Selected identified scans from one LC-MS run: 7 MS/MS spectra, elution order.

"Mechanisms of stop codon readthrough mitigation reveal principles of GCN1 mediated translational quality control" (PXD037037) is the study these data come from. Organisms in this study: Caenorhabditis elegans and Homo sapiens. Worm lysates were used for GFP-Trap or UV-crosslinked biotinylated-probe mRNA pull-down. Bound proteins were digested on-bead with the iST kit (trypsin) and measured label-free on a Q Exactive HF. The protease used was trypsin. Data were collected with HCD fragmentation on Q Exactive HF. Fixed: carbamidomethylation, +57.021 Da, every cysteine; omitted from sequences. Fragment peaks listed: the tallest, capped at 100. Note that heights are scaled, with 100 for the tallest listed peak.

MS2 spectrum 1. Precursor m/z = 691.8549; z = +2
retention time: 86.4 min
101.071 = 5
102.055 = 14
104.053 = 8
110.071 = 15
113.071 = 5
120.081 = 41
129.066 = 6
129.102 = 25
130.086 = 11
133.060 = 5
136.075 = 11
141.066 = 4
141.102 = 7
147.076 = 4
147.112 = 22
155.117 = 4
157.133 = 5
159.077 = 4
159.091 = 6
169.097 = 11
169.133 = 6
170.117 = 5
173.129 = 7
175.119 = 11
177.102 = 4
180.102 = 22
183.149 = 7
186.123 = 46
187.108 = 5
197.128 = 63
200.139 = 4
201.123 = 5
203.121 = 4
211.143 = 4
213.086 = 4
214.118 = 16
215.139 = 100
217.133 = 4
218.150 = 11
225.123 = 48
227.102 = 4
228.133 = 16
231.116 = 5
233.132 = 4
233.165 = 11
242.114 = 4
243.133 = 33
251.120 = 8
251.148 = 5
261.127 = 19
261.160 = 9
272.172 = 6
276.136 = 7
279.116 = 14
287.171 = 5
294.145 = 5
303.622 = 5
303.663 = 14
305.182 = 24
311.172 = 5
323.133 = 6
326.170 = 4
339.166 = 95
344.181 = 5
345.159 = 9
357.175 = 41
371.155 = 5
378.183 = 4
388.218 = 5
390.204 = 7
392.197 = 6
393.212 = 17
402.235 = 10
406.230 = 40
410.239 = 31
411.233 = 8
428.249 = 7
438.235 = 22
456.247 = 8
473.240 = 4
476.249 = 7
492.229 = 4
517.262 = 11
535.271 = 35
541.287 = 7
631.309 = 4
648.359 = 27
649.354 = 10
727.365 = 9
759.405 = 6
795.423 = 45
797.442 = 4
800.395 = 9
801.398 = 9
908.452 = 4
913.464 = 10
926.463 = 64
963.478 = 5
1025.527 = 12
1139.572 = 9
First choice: ELNVMFIETSAK isolated at M+1 [fairly high, 90%]
Share of listed intensity explained: 67%
Backbone bonds with an ion: 10 of 11
Observed mass: 1381.695 Da (M+1 peak)
Fragment annotation: a1 = 102.055; imm(M) = 104.053; imm(F) = 120.081; y1-H2O = 129.102; y1-NH3 = 130.086; int(SA-H2O) = 141.066; y1 = 147.112; int(SA) = 159.077; int(NV-CO) = 186.123; y2-H2O = 200.139; y2-NH3 = 201.123; int(VM-CO) = 203.121; int(NV) = 214.118; a2 = 215.139; y2 = 218.150; b2-H2O = 225.123; int(LN) = 228.133; int(VM) = 231.116; int(FI-CO) = 233.165; b2 = 243.133; int(MF-CO) = 251.120; int(FI) = 261.160; int(MF) = 279.116; y3-H2O = 287.171; y3 = 305.182; int(IET-H2O) = 326.170; b3-H2O = 339.166; int(IET) = 344.181; int(NVM) = 345.159; b3 = 357.175; int(VMF) = 378.183; y4-H2O = 388.218; int(FIE) = 390.204; int(MFI) = 392.197; y4 = 406.230; a4 = 428.249; b4-H2O = 438.235; b4 = 456.247; int(NVMF) = 492.229; y5-H2O = 517.262; y5 = 535.271; y6 = 648.359; y7 = 795.423; y8-H2O = 908.452; y8 = 926.463; y9 = 1025.527; y10 = 1139.572

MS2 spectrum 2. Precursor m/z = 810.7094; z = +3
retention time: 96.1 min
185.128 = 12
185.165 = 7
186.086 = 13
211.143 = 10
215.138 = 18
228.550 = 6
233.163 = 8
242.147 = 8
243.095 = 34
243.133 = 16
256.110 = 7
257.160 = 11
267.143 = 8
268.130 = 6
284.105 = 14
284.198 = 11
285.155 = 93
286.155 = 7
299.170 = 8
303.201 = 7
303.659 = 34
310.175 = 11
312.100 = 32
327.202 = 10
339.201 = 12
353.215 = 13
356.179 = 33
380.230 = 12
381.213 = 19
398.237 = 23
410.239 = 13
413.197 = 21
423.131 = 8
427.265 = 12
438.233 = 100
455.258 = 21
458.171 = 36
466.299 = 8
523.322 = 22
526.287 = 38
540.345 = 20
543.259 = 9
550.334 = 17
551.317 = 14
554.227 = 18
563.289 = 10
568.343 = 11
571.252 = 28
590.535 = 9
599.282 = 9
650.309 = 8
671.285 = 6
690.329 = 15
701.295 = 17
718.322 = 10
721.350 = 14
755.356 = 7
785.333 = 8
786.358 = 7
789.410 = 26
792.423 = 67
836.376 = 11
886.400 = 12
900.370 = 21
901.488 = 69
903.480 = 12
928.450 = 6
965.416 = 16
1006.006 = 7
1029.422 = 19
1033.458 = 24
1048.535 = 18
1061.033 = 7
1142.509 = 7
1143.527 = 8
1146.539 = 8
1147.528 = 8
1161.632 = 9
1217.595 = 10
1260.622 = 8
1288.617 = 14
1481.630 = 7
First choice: LEEENRDFLAALEDAM(+15.99)EQYK [high, 99%]
Share of listed intensity explained: 23%
Backbone bonds with an ion: 10 of 19
Source protein: Kinesin-like protein KIF7 (KIF7, Q2M1P5)
Observed mass: 2429.106 Da
Fragment annotation: a2 = 215.138; b2 = 243.133; y2 = 310.175; y3 = 438.233; y12-H2O^2 = 690.329; y6-CH4SO = 721.350; y7-CH4SO = 836.376; b7 = 886.400; y7 = 900.370; y8-CH4SO = 965.416; y8 = 1029.422; b8 = 1033.458; y9 = 1142.509; b9 = 1146.539; b10 = 1217.595; a11 = 1260.622; b11 = 1288.617

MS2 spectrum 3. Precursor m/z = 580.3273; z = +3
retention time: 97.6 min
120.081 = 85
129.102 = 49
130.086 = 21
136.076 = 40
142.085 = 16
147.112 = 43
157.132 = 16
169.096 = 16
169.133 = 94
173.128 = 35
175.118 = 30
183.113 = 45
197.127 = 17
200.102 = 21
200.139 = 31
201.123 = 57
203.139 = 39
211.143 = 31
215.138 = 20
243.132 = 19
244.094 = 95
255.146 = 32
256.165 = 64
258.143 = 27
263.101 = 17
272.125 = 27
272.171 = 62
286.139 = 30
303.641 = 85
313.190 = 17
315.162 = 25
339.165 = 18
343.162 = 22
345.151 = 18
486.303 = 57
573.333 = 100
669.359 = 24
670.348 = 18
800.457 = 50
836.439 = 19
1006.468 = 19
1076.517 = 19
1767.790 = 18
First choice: AALIEVGEGVNLSTIPR [fairly high, 90%]
Share of listed intensity explained: 34%
Backbone bonds with an ion: 6 of 16
Source protein: Paraneoplastic antigen-like protein 8A (PNMA8A, Q86V59)
Observed mass: 1737.960 Da
Fragment annotation: y1 = 175.118; int(GEG) = 244.094; y2-NH3 = 255.146; b3 = 256.165; y2 = 272.171; int(EVG) = 286.139; int(VGEG) = 343.162; y4 = 486.303; y5 = 573.333; y7 = 800.457

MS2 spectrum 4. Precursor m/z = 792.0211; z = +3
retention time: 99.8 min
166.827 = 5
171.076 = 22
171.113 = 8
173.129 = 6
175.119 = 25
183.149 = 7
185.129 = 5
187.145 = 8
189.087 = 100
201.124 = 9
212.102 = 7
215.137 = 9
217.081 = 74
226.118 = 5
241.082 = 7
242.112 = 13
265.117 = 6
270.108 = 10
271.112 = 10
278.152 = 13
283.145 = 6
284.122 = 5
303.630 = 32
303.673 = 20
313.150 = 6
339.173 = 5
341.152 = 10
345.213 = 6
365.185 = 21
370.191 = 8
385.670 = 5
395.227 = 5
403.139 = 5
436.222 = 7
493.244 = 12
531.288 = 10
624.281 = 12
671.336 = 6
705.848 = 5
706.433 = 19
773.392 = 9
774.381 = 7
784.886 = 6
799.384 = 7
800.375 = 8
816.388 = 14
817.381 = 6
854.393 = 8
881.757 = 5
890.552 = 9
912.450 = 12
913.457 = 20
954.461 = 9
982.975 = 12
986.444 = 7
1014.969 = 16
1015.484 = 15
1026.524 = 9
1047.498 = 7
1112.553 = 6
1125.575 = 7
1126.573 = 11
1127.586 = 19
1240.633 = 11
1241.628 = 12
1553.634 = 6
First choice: SEEGPGWTILRDDFM(+15.99)MGASMK [fairly high, 95%]
Share of listed intensity explained: 40%
Backbone bonds with an ion: 10 of 20
Source protein: RRP15-like protein (RRP15, Q9Y3B9)
Observed mass: 2373.041 Da
Fragment annotation: a2 = 189.087; int(GPG) = 212.102; b2 = 217.081; y2 = 278.152; int(EGP) = 284.122; y3 = 365.185; b4 = 403.139; y4 = 436.222; y5 = 493.244; y6 = 624.281; b12^2 = 671.336; y14^2 = 816.388; y8-CH4SO = 854.393; y17-CH4SO^2 = 954.461; y18-CH4SO^2 = 982.975; y17^2 = 986.444; y18^2 = 1014.969

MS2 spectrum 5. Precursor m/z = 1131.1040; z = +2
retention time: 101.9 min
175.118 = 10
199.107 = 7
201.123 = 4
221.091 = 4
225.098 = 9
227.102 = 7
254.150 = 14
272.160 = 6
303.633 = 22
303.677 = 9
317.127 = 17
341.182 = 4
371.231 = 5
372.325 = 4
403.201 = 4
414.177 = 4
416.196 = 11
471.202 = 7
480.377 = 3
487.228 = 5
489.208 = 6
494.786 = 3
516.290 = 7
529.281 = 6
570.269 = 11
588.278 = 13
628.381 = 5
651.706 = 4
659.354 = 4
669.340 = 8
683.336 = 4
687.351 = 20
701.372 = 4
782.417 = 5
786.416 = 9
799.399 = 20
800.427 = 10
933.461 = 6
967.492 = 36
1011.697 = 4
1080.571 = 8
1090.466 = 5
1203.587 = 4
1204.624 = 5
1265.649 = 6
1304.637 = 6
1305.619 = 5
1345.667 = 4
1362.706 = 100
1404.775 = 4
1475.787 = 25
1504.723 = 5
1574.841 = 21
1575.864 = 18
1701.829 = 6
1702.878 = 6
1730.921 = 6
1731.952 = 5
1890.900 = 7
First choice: VTAVCGVVLPGQLPAPGELGGNR [high, 99%]
Share of listed intensity explained: 63%
Backbone bonds with an ion: 15 of 22
Source protein: Midasin (MDN1, Q9NU22)
Observed mass: 2260.193 Da
Fragment annotation: y1 = 175.118; b2 = 201.123; b3-H2O = 254.150; b3 = 272.160; int(VCG) = 317.127; b4 = 371.231; y4 = 403.201; int(VCGV) = 416.196; y5 = 516.290; b6-H2O = 570.269; b6 = 588.278; a7 = 659.354; b7-H2O = 669.340; b7 = 687.351; b8 = 786.416; y8 = 799.399; y10 = 967.492; y11 = 1080.571; y13 = 1265.649; y14-NH3 = 1345.667; y14 = 1362.706; y15 = 1475.787; y16 = 1574.841; y18 = 1730.921

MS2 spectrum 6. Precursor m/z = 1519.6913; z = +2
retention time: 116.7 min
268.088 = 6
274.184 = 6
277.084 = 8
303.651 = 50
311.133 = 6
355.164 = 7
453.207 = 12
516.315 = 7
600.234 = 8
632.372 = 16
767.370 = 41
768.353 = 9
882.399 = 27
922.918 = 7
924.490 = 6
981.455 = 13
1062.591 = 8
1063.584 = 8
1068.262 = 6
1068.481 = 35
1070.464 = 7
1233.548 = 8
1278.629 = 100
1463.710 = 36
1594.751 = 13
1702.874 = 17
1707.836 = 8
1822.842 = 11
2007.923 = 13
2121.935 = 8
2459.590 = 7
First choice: EAQAAM(+15.99)EGLNGQDLMGQPISVDWCFVR [fairly high, 90%]
Share of listed intensity explained: 67%
Backbone bonds with an ion: 11 of 26
Source protein: RNA-binding protein 8A (RBM8A, Q9Y5S9)
Observed mass: 3037.368 Da
Fragment annotation: y2 = 274.184; int(M(+15.99)E) = 277.084; b3-H2O = 311.133; b5-H2O = 453.207; b6-H2O = 600.234; y5 = 767.370; y6 = 882.399; y7 = 981.455; y8 = 1068.481; b11-H2O = 1070.464; y10 = 1278.629; y12 = 1463.710; y13 = 1594.751; y14 = 1707.836; y15 = 1822.842; y17 = 2007.923

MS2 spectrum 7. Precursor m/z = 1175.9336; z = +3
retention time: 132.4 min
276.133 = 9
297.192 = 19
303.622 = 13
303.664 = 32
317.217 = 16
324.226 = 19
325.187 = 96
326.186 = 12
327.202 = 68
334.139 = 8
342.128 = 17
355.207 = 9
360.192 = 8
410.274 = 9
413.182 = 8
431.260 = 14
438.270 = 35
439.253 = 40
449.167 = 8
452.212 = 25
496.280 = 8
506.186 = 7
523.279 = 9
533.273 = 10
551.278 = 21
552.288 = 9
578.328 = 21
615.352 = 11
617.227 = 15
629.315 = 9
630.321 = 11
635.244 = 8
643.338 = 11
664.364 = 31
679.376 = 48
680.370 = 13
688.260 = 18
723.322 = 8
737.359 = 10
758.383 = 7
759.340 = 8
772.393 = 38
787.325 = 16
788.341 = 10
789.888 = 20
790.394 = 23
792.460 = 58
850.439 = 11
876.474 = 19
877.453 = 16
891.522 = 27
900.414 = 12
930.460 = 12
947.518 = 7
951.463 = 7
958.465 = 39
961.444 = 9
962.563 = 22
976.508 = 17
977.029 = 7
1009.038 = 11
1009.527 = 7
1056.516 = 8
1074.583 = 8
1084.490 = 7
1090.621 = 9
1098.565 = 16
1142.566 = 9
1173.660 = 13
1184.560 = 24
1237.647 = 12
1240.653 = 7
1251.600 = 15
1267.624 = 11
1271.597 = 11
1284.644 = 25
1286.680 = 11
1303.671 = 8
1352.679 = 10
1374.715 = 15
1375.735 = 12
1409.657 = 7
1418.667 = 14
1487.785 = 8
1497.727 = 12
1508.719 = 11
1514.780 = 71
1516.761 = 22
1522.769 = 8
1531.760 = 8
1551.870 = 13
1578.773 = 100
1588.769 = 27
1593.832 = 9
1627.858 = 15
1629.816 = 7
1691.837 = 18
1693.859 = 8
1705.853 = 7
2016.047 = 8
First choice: NIVPIIDGFEWPEPQVLPEDM(+15.99)QAVLTFNGIK [high, 99%]
Share of listed intensity explained: 55%
Backbone bonds with an ion: 16 of 30
Source protein: NAD(+) hydrolase SARM1 (SARM1, Q6SZW1)
Observed mass: 3524.779 Da
Fragment annotation: y3 = 317.217; int(PII) = 324.226; int(PQV) = 325.187; b3 = 327.202; int(GFE) = 334.139; int(PED) = 342.128; int(EWP) = 413.182; y4 = 431.260; int(PQVL) = 438.270; int(PIID) = 439.253; int(DGFE) = 449.167; int(PEPQ) = 452.212; int(PEPQV) = 551.278; y5 = 578.328; int(PIIDGF) = 643.338; int(PEPQVL) = 664.364; y6 = 679.376; int(PEDM(+15.99)QA) = 688.260; y14^2 = 789.888; y14^2 iso1 = 790.394; y7 = 792.460; y8 = 891.522; y9 = 962.563; y10 = 1090.621; b10 = 1098.565; y11-CH4SO = 1173.660; y11 = 1237.647; b11-NH3 = 1267.624; b11 = 1284.644; y12 = 1352.679; y14-CH4SO = 1514.780; y14 = 1578.773; y15-CH4SO = 1627.858; y15 = 1691.837; y18 = 2016.047